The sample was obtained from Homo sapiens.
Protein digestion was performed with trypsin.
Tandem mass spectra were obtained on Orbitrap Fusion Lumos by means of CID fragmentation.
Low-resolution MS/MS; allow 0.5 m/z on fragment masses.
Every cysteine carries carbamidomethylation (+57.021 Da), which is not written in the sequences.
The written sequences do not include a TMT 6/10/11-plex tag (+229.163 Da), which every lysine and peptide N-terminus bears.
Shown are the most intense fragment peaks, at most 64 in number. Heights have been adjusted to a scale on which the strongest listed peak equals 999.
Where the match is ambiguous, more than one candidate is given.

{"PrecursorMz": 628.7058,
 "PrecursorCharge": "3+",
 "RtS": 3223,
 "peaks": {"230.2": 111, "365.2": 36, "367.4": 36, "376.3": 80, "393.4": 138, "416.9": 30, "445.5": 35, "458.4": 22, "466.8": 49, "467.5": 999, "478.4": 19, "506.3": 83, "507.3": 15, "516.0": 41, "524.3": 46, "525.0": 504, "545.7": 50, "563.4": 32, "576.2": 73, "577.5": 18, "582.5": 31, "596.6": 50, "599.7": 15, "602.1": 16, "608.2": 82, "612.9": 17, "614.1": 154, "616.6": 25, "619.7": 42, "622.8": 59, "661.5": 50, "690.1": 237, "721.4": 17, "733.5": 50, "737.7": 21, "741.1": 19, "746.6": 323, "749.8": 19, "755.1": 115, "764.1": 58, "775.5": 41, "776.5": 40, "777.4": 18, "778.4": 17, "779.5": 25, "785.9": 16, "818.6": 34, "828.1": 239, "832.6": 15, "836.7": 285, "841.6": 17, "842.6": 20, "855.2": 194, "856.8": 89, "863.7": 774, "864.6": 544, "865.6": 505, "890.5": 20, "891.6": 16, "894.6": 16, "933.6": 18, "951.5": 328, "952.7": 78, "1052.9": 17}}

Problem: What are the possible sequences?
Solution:
  YLGGTDDTVKK (prob. 99%)

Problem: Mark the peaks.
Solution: y4++ or b7-H2O++ 467.5; y5++ 525.0; b7 951.5; y10++ 746.6; y9++ 690.1; b1 393.4; b10++ 755.1; b2 506.3; y1 376.3; b7 M+1 952.7; p-H2O+++ 622.8; y8++ 661.5; y2 733.5; y5-H2O++ 516.0; a1 365.2; y2++ 367.4; b3 563.4; y6++ 582.5; b2 M+1 507.3

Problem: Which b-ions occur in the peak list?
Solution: b1, b2, b3, b7 and b10.

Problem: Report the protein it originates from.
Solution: Liver carboxylesterase 1 (CES1, P23141), residues 403 to 413.

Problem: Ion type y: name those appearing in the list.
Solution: y1, y2, y5, y6, y8, y9 and y10.